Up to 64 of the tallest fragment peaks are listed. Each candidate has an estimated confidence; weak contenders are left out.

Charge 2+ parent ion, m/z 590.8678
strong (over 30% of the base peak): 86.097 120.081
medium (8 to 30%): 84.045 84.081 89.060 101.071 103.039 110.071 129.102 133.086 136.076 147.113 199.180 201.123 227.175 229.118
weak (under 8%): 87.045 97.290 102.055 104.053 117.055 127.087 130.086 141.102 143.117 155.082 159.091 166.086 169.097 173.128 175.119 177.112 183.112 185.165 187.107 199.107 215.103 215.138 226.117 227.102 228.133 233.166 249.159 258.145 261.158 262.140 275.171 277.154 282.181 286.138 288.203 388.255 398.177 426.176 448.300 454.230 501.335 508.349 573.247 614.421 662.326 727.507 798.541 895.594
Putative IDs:
#1 (fo)-SLGPALLLLQK	favoured
#2 S(fo)LGPALLLLQK	outside chance
Protein: Matrix metalloproteinase-9 (MMP9, P14780); Residues: 66-76; Species: Homo sapiens
Fragment matches for the leading candidate:
147.113 → y1
275.171 → y2
388.255 → y3
501.335 → y4
614.421 → y5
727.507 → y6
798.541 → y7
895.594 → y8
448.300 → y8^2+
229.118 → b2
286.138 → b3
454.230 → b5
129.102 → y1-18
130.086 → y1-17
201.123 → a2
258.145 → a3
226.117 → int GPA
282.181 → int PAL
508.349 → int PALLL
84.045 → imm(Q-17)
84.081 → imm(K-17)
86.097 → imm(L/I)
101.071 → imm(Q)

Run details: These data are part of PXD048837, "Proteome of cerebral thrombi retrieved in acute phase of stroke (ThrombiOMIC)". The sample derives from Homo sapiens. Cleaved with trypsin. The fragmentation method was HCD, and the measurements were made on Q Exactive.